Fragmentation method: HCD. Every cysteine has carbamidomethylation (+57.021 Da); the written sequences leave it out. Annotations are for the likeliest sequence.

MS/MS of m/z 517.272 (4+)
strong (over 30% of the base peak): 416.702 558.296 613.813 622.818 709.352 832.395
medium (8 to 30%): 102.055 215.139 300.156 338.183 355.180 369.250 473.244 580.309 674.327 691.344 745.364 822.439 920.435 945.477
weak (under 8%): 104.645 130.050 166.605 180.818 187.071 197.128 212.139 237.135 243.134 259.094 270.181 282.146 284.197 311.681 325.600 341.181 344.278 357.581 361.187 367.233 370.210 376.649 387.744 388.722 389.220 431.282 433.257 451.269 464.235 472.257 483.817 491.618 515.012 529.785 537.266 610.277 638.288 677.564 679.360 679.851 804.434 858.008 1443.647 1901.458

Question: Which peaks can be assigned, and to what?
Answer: 537.266 = y4, 674.327 = y5, 745.364 = y6, 832.395 = y7, 416.702 = y7++, 945.477 = y8, 473.244 = y8++, 529.785 = y9++, 558.296 = y10++, 622.818 = y11++, 679.360 = y12++, 237.135 = b2, 338.183 = b3, 451.269 = b4, 580.309 = b5, 709.352 = b6, 355.180 = b6++, 822.439 = b7, 464.235 = y8-H2O++, 613.813 = y11-H2O++, 433.257 = b4-H2O, 691.344 = b6-H2O, 187.071 = int(EG), 197.128 = int(TI-H2O), 215.139 = int(TI), 243.134 = int(IE), 259.094 = int(EE), 282.146 = int(IEG-H2O), 284.197 = int(GLI), 300.156 = int(IEG), 102.055 = immonium E

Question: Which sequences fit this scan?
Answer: VHTIEEIEGLISAHDQFK
Assignment confidence: 99%

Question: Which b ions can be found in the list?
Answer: b2, b3, b4, b5, b6 and b7.